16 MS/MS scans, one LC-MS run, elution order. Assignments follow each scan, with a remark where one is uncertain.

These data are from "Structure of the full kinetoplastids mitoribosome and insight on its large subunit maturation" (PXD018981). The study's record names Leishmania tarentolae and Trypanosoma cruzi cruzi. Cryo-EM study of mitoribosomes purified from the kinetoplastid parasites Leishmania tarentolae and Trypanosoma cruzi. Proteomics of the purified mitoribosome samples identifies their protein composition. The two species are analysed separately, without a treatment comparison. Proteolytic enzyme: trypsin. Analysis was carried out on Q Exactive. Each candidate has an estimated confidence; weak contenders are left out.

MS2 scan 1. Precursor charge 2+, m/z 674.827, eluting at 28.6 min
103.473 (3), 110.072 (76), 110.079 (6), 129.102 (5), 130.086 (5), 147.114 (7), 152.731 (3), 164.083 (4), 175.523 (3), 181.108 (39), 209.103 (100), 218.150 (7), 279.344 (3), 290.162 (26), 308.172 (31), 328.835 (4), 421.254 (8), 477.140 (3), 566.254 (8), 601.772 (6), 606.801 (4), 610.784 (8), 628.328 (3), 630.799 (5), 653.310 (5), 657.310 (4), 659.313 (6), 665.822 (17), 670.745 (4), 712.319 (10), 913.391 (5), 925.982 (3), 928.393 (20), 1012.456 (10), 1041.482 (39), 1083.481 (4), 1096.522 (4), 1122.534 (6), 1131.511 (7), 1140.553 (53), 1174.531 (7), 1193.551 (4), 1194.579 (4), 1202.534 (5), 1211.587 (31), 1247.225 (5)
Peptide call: HAVITDQETNAK with a sodium ion in place of a proton (+21.982 Da); the site is not settled (very likely, 90%)
Peak annotations: 110.072 imm(H); 129.102 y1-H2O; 130.086 y1-NH3; 147.114 y1; 181.108 a2; 209.103 b2; 218.150 y2; 290.162 b3-H2O; 308.172 b3; 421.254 b4; 566.254 b10(2+); 601.772 b11(2+); 665.822 precursor-H2O(2+); 712.319 y6; 928.393 y8; 1041.482 y9; 1122.534 y10-H2O; 1131.511 b10; 1140.553 y10; 1194.579 y11-NH3; 1202.534 b11; 1211.587 y11

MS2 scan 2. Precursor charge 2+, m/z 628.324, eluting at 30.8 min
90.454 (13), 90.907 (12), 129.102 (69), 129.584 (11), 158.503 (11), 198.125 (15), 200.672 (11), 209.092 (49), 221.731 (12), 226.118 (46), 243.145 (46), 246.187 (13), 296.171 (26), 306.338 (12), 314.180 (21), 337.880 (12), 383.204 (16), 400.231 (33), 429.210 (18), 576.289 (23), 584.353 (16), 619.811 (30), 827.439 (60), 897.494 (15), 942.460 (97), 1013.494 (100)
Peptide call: NKAN(+0.98)GGEALPQR (very likely, 90%)
Explained intensity: 65%
Order not fixed by the main ion series: N1-K2, G5-E7, A8-L9, P10-R12
Peak annotations: 226.118 b2-NH3; 243.145 b2; 296.171 b3-H2O; 314.180 b3; 383.204 y3-NH3; 400.231 y3; 429.210 b4; 584.353 y5; 619.811 precursor-NH3(2+); 827.439 y8; 942.460 y9; 1013.494 y10

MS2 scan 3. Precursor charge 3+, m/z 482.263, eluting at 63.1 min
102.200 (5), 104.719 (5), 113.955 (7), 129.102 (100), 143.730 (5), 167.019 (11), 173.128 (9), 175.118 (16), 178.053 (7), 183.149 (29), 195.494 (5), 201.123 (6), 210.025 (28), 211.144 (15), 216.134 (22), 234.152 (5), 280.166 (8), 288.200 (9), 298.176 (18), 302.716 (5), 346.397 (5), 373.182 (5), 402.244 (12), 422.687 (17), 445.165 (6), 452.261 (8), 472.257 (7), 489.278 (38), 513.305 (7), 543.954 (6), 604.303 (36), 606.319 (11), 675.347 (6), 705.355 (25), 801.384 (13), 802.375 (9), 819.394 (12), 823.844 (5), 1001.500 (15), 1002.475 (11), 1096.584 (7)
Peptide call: SKPLSLNTN(+0.98)SNLR (near certain, 99%)
Explained intensity: 57%
Order not fixed by the main ion series: S1-K2, P3-S5
Peak annotations: 173.128 internal LS-CO; 175.118 y1; 183.149 internal PL-CO; 201.123 internal LS; 211.144 internal PL; 216.134 b2; 280.166 internal PLS-H2O; 288.200 y2; 298.176 internal PLS; 402.244 y3; 472.257 y4-NH3; 489.278 y4; 513.305 b5; 604.303 y5; 606.319 y11-H2O(2+); 705.355 y6; 801.384 y7-H2O; 802.375 y7-NH3; 819.394 y7; 1001.500 y9-H2O; 1002.475 y9-NH3

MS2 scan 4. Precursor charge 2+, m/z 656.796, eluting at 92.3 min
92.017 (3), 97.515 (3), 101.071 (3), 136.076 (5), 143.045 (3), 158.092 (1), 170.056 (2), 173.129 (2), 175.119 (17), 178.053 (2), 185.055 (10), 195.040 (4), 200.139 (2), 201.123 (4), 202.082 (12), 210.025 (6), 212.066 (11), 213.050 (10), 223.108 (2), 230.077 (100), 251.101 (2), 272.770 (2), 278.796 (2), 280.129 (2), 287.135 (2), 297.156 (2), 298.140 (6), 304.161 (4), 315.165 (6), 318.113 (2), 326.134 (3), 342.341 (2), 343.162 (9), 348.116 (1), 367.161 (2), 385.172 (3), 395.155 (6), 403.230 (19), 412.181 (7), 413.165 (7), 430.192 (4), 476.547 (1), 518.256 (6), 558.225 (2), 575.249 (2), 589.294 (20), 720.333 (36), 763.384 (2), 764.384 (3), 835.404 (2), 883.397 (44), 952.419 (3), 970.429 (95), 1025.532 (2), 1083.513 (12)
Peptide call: NN(+0.98)ISYMADVER (toss-up, 55%) / N(+0.98)NISYMADVER (toss-up, 45%)
Peak annotations (top candidate): 136.076 imm(Y); 158.092 y1-NH3; 173.129 internal IS-CO; 175.119 y1; 201.123 internal IS; 202.082 a2; 212.066 b2-H2O; 213.050 b2-NH3; 223.108 internal SY-CO; 230.077 b2; 251.101 internal SY; 287.135 y2-NH3; 304.161 y2; 315.165 a3; 318.113 internal MAD; 326.134 b3-NH3; 343.162 b3; 403.230 y3; 412.181 b4-H2O; 413.165 b4-NH3; 430.192 b4; 518.256 y4; 575.249 b5-H2O; 589.294 y5; 720.333 y6; 883.397 y7; 952.419 y8-H2O; 970.429 y8; 1083.513 y9

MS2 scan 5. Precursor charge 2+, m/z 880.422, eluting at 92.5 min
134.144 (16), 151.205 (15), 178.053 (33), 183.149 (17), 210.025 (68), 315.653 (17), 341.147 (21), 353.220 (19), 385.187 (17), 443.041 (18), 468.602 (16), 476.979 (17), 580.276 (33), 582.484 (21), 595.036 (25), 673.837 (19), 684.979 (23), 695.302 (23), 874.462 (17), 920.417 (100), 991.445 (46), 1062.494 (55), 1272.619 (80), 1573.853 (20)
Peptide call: FDGPAPIAAPQN(+0.98)MNSTK (very likely, 85%)
Explained intensity: 51%
Order not fixed by the main ion series: F1-A5, P6-I7, P10-Q11, M13-K17
Peak annotations: 341.147 internal PQN(+0.98); 353.220 internal APIA; 580.276 y5; 695.302 y6; 920.417 y8; 991.445 y9; 1062.494 y10; 1272.619 y12

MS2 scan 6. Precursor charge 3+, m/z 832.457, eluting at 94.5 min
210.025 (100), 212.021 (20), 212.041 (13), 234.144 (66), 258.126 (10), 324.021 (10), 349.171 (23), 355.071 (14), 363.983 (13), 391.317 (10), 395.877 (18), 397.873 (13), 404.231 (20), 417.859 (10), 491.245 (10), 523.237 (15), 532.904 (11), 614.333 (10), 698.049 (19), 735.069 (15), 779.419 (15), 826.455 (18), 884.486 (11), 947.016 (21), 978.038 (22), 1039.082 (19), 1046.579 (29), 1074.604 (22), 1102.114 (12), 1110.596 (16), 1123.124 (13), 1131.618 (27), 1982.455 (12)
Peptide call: FKQHGIQVGPVRAPATGFIAAN(+0.98)SK (toss-up, 40%)
Peak annotations: 234.144 y2; 349.171 y3; 404.231 b3; 491.245 y5; 698.049 y21(3+); 779.419 y16(2+); 826.455 precursor-H2O(3+); 978.038 y20(2+); 1046.579 y21(2+); 1110.596 y22(2+); 1131.618 b22(2+)

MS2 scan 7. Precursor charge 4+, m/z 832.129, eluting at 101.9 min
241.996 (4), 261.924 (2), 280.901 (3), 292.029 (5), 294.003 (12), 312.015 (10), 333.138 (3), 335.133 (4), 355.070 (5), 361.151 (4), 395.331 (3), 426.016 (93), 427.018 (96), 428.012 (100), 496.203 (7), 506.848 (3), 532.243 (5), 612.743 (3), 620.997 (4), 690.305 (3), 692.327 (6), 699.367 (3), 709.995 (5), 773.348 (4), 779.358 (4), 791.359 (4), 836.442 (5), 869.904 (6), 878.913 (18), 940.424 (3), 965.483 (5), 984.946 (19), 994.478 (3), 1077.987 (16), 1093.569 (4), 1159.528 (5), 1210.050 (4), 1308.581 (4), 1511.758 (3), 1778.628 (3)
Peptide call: DSVRQLHEKSTDDTGSPDWYTGASPVYN(+0.98)GAA (very likely, 85%)
Explained intensity: 24%
Order not fixed by the main ion series: D1-L6, S10-S16, P17-D18, G22-A23, P25-V26, N28-A31
Peak annotations: 333.138 y4; 496.203 y5; 532.243 internal PVYN(+0.98)G; 692.327 y7; 699.367 b6; 773.348 b20(3+); 779.358 y8; 836.442 b7; 869.904 b16-H2O(2+); 878.913 b16(2+); 965.483 b8; 984.946 b18(2+); 1077.987 b19(2+); 1093.569 b9; 1159.528 b20(2+); 1210.050 b21(2+); 1308.581 b24-H2O(2+)

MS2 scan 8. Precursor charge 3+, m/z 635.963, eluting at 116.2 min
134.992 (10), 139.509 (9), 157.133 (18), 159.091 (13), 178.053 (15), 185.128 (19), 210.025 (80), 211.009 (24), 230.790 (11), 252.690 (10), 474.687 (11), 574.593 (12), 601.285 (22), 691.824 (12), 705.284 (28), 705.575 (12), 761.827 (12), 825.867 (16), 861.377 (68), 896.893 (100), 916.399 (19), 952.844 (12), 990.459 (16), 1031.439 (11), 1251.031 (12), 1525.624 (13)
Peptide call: IAAQLPQMDWEHMSAR + a sodium ion in place of a proton (+21.982 Da) (site open) (toss-up, 40%)
Peak annotations: 157.133 a2; 159.091 imm(W); 185.128 b2; 601.285 y5; 705.284 y11(2+); 761.827 y12(2+); 825.867 y13(2+); 861.377 y14(2+); 896.893 y15(2+); 916.399 y7; 990.459 b9

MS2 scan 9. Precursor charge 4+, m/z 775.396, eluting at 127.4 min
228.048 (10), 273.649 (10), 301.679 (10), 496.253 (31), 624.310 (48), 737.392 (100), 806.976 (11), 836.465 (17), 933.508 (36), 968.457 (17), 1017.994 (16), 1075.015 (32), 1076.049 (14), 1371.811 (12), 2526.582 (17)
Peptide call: NGKPM(+15.99)DTELLSNPSHLEAVNPVLQGYTR via the M+2 peak (toss-up, 50%) / N(+0.98)GKPM(+15.99)DTELLSNPSHLEAVNPVLQGYTR via the M+1 peak (long shot, 5%)
Peak annotations (top candidate): 496.253 y4; 624.310 y5; 737.392 y6; 836.465 y7; 933.508 y8

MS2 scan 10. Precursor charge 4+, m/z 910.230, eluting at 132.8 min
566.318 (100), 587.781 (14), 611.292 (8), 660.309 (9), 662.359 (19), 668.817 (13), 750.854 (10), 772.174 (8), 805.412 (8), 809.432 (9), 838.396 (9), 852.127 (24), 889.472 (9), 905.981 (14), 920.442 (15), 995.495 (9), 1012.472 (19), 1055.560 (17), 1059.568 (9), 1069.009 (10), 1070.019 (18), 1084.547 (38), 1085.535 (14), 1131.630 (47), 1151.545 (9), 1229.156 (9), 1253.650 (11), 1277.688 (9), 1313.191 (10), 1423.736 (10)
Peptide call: LSTATPHFSAAPPELKEWNISLDPPKFPVGFSR via the M+1 peak (toss-up, 55%)
Peak annotations: 566.318 y10(2+); 611.292 internal PHFSAA; 662.359 y6; 809.432 y7; 889.472 b17(2+); 995.495 b10-H2O; 1084.547 b11; 1131.630 y10; 1253.650 b23(2+)

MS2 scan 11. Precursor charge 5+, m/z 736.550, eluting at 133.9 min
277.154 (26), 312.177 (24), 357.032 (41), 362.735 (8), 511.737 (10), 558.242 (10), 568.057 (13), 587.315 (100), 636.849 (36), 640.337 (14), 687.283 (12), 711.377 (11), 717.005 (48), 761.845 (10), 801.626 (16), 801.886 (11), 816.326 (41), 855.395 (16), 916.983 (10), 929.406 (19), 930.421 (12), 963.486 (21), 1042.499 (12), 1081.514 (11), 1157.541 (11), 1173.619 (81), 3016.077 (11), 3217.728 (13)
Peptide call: IYEAPSKQAQPVENESKFC(+57.02)AMLDLLEEMN(+0.98)HR (very likely, 90%)
Explained intensity: 24%
Order not fixed by the main ion series: I1-Y2, E3-D23, M28-N29, H30-R31
Peak annotations: 277.154 b2; 312.177 y2; 558.242 y4; 640.337 internal PSKQAQ; 687.283 y5; 816.326 y6; 929.406 y7; 1042.499 y8

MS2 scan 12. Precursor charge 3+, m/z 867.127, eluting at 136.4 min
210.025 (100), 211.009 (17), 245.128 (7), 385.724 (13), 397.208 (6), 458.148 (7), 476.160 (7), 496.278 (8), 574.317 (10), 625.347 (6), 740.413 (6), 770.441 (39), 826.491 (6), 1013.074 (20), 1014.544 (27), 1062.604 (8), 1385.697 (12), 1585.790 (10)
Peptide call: N(+0.98)GSTDVALVRIEELSPFPVAEVQK (very likely, 85%)
Explained intensity: 56%
Order not fixed by the main ion series: N1-D5, A7-E13, L14-S15, P16-F17, P18-V19, A20-K24
Peak annotations: 245.128 internal PF; 385.724 y7(2+); 397.208 internal PVAE; 458.148 b5-H2O; 476.160 b5; 496.278 internal PVAEV; 574.317 y5; 770.441 y7; 1013.074 y18(2+); 1014.544 y9; 1062.604 y19(2+); 1385.697 b13; 1585.790 b15

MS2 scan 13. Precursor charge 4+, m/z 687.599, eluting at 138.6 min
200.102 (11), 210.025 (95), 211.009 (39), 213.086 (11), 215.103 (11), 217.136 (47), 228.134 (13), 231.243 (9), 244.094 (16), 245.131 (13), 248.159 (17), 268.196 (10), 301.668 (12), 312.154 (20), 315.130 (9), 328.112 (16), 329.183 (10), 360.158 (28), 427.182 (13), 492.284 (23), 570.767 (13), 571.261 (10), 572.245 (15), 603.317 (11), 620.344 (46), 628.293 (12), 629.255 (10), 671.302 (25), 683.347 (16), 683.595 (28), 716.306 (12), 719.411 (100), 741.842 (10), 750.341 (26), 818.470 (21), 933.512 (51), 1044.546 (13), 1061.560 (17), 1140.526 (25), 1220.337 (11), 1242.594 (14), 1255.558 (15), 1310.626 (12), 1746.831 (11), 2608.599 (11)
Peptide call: IMDPDVISVDH(+15.99)YNVAQDVVQMLTK via the M+1 peak (very likely, 90%)
Explained intensity: 60%
Order not fixed by the main ion series: I1-M2, P4-D5, I7-A15, M21-L22, T23-K24
Peak annotations: 200.102 internal AQ; 213.086 internal DP; 215.103 internal DV; 217.136 a2; 228.134 internal VQ; 244.094 internal QD; 245.131 b2; 248.159 y2; 301.668 y5-H2O(2+); 312.154 internal PDV; 315.130 internal AQD; 328.112 internal DPD; 360.158 b3; 427.182 internal DPDV; 492.284 y4; 572.245 b5; 603.317 y5-NH3; 620.344 y5; 671.302 b6; 719.411 y6; 818.470 y7; 933.512 y8; 1044.546 y9-NH3; 1061.560 y9; 1242.594 y22-H2O(2+)

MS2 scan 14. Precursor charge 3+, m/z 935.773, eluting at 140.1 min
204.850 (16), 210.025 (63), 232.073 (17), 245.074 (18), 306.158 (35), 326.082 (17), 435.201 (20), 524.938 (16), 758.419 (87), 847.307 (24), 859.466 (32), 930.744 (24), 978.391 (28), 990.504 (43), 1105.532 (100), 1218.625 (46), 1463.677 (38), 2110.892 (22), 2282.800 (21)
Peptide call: ASQNTC(+57.02)AM(+15.99)LTTFNEIDMTPLIEMR via the M+2 peak (very likely, 85%)
Explained intensity: 57%
Order not fixed by the main ion series: A1-E14, P19-I21, M23-R24
Peak annotations: 232.073 internal C(+57.02)A; 306.158 y2; 435.201 y3; 758.419 y6; 859.466 y7; 990.504 y8; 1105.532 y9; 1218.625 y10

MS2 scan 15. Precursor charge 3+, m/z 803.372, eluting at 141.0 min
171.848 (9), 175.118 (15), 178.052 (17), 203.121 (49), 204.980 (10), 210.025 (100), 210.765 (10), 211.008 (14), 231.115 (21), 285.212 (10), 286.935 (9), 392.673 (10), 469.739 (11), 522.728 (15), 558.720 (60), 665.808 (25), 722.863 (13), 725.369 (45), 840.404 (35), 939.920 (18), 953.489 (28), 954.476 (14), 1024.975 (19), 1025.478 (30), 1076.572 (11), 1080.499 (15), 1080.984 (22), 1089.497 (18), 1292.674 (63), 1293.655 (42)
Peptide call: VMEGLTGGAFDPELIDFFNAAR plus a potassium ion in place of a proton (+37.956 Da), site not determined (toss-up, 40%)
Peak annotations: 175.118 y1; 203.121 a2; 231.115 b2; 725.369 y6; 840.404 y7; 939.920 y17(2+); 953.489 y8; 1024.975 y19(2+); 1025.478 y19(2+) isotope; 1080.499 y20-H2O(2+); 1080.984 y20-NH3(2+); 1089.497 y20(2+); 1292.674 y11

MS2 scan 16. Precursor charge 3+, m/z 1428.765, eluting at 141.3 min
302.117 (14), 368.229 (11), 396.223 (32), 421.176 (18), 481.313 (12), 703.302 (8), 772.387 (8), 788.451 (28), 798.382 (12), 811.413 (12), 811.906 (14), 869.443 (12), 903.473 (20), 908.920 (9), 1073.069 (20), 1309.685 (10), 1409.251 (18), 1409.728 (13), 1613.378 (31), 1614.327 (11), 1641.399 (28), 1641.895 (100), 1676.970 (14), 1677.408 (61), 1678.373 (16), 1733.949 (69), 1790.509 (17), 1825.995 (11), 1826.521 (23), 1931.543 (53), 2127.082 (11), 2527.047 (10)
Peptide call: STMTPNAILAGPVVLSITGQSVPVVLN(+0.98)PYFVPDDTWGIRR via the M+2 peak (very likely, 85%)
Explained intensity: 74%
Order not fixed by the main ion series: S1-T4, P5-N6, P12-L15, S16-V22, P23-N27, P28-D33, T35-R40
Peak annotations: 302.117 b3-H2O; 396.223 internal PNAI; 421.176 b4; 703.302 b7; 788.451 y6; 798.382 b8-H2O; 811.413 y13(2+); 903.473 y7; 1073.069 y18(2+); 1409.251 y25(2+); 1613.378 y29(2+); 1641.895 y30(2+); 1677.408 y31(2+); 1733.949 y32(2+); 1790.509 y33(2+); 1825.995 y34(2+); 1931.543 y36(2+); 2127.082 y18-H2O